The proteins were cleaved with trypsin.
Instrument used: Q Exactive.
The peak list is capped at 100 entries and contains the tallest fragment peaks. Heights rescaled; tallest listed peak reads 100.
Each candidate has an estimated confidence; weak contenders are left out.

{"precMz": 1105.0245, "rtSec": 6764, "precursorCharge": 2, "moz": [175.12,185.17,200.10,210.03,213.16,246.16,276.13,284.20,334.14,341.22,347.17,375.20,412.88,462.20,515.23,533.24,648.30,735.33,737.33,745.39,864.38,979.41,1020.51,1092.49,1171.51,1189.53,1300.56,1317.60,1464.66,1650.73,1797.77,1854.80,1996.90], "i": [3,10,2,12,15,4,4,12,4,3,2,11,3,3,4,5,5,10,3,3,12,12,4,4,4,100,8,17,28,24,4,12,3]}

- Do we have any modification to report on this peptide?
  None.

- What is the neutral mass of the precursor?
  Mass (neutral) 2208.034 Da, computed as (m/z − 1.00728) × 2.

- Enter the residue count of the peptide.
  Length: 21 residues.

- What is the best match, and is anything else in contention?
  - LVAAGFGEFQPLDESGTDEAR: 0.99

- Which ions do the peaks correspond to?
  175.12 -> y1; 246.16 -> y2; 375.20 -> y3; 648.30 -> y6; 735.33 -> y7; 864.38 -> y8; 979.41 -> y9; 1092.49 -> y10; 1189.53 -> y11; 1317.60 -> y12; 1464.66 -> y13; 1650.73 -> y15; 1797.77 -> y16; 1854.80 -> y17; 1996.90 -> y19; 213.16 -> b2; 284.20 -> b3; 745.39 -> b8; 1020.51 -> b10; 1171.51 -> y11-H2O; 1300.56 -> y12-NH3; 185.17 -> a2; 200.10 -> AAG internal; 276.13 -> FQ internal; 334.14 -> FGE internal; 347.17 -> AAGF internal; 462.20 -> GEFQ internal